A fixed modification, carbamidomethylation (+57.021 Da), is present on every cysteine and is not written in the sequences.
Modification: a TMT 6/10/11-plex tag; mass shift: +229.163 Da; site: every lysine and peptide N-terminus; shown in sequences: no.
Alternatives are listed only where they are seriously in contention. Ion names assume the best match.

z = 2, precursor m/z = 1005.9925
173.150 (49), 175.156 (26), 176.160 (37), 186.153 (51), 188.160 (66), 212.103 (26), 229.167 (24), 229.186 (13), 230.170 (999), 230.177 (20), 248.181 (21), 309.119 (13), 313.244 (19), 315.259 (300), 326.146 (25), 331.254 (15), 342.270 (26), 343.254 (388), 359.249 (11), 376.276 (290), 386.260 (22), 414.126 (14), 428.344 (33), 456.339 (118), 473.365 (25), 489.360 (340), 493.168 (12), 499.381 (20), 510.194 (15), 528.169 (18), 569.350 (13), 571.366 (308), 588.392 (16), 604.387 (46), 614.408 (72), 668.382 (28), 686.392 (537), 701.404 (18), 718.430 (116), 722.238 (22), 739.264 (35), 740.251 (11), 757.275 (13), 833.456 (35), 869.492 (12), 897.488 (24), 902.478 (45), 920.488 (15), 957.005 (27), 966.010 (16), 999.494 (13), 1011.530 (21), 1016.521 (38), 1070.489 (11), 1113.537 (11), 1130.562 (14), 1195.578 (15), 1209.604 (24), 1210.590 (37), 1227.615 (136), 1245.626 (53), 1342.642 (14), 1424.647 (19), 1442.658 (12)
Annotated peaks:
y1 +K 376.276
y2 +I 489.360
y3 +D 604.387
y4 +N 718.430
y5 +D 833.456
b1 +I 343.254
b2 +I 456.339
b3 +D 571.366
b4 +D 686.392
b6 +PN 897.488
b7 +N 1011.530
y1-NH3 359.249
y4-NH3 701.404
y6-H3PO4 902.478
y7-H3PO4 1016.521
y8-H3PO4 1130.562
y9-H3PO4 1227.615
y10-H3PO4 1342.642
b4-H2O 668.382
b9-H3PO4 1195.578
b11-H3PO4 1424.647
a1 315.259
a2 428.344
a6 869.492
parent-H3PO4(2+) 957.005
int PN 212.103
int PNN 326.146
cleaved tag 230.170
Matches:
  IIDDPNNS(ph)DNDIK, confident
PTMs: phosphorylation on S8; Elemental formula: C76[13C]8H138N19[15N]2O33P; Theoretical neutral mass: 2009.9713 Da; Error: -0.4 ppm; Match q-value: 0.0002

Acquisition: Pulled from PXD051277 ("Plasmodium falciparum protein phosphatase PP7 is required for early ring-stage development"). The sample comes from Plasmodium falciparum 3D7. Protein digestion was performed with trypsin. Instrument: Orbitrap Eclipse; fragmentation: HCD.